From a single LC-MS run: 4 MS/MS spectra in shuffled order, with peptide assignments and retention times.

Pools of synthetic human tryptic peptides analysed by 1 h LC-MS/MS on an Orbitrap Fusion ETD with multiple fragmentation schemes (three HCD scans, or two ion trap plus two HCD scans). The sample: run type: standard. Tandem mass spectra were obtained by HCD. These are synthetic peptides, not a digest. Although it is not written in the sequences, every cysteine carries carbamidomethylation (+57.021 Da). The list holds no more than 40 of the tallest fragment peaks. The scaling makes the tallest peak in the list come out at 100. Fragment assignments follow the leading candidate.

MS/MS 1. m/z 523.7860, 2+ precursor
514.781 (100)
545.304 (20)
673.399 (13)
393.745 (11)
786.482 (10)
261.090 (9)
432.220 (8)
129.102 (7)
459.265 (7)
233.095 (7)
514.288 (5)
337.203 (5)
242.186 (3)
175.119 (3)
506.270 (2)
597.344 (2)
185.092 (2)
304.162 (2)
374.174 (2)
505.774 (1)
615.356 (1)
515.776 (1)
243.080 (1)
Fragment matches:
175.119	y1+
304.162	y2+
432.220	y3+
545.304	y4+
673.399	y5+
337.203	y5++
786.482	y6+
393.745	y6++
459.265	y7++
261.090	b2+
374.174	b3+
615.356	b5+
243.080	b2-H2O+
597.344	b5-H2O+
233.095	a2+
514.781	precursor-H2O++
242.186	int LK
Top hit: EMLKLQER (99%)
Retention time: 23.9 min

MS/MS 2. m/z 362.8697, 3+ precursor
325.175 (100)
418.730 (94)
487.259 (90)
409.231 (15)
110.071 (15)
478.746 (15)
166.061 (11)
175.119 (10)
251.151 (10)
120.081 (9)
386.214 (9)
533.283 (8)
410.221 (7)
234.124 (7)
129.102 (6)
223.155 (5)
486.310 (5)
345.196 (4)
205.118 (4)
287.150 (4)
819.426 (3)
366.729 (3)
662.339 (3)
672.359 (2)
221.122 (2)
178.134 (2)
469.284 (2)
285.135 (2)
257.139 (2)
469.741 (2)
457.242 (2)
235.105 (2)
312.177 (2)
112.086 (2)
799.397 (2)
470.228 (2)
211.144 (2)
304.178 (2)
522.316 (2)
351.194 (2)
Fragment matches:
175.119	y1+
386.214	y3+
533.283	y4+
345.196	y5++
418.730	y6++
487.259	y7++
325.175	y7+++
251.151	b2+
351.194	b5++
672.359	y5-NH3+
819.426	y6-NH3+
410.221	y6-NH3++
478.746	y7-NH3++
223.155	a2+
257.139	int HF-CO
285.135	int HF
304.178	int FR
110.071	imm H
112.086	imm R-NH3
120.081	imm F
Top hit: IHFRFPNR (99%)
Retention time: 27.5 min

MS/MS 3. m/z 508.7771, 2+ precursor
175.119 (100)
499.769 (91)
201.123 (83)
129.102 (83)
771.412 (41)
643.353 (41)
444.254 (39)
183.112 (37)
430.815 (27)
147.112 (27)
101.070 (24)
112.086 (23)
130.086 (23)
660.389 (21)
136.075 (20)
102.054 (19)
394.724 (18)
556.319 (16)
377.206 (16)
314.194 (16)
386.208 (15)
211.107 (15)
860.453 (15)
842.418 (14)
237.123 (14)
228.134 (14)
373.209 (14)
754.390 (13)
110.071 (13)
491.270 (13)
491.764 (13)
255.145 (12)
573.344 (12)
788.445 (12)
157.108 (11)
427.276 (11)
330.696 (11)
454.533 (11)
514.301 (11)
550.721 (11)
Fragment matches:
175.119	y1+
573.344	y4+
660.389	y5+
330.696	y5++
788.445	y6+
394.724	y6++
444.254	y7++
157.108	y1-H2O+
314.194	y2-NH3+
427.276	y3-NH3+
556.319	y4-NH3+
643.353	y5-NH3+
771.412	y6-NH3+
386.208	y6-NH3++
211.107	b2-H2O+
102.054	a1+
201.123	a2+
499.769	precursor-H2O++
228.134	int VQ
101.070	imm Q
112.086	imm R-NH3
Top hit: EVQSELRR (99%)
Retention time: 14.2 min

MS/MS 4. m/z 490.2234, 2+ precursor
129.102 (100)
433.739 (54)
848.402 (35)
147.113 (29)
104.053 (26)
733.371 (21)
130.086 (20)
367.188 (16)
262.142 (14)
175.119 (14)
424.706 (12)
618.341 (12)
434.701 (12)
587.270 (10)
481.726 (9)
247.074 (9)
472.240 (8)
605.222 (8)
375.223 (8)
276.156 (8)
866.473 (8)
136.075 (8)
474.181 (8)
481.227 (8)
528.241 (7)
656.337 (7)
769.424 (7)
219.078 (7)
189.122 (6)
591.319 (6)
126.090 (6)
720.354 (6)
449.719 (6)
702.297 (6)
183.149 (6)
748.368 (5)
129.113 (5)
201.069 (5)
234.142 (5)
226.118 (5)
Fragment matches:
147.113	y1+
262.142	y2+
375.223	y3+
618.341	y5+
733.371	y6+
367.188	y6++
848.402	y7+
424.706	y7++
247.074	b2+
605.222	b5+
129.102	y1-H2O+
130.086	y1-NH3+
472.240	y4-H2O+
219.078	a2+
474.181	int DDKD
104.053	imm M
Top hit: MDDKDIDK (99%)
Retention time: 16.1 min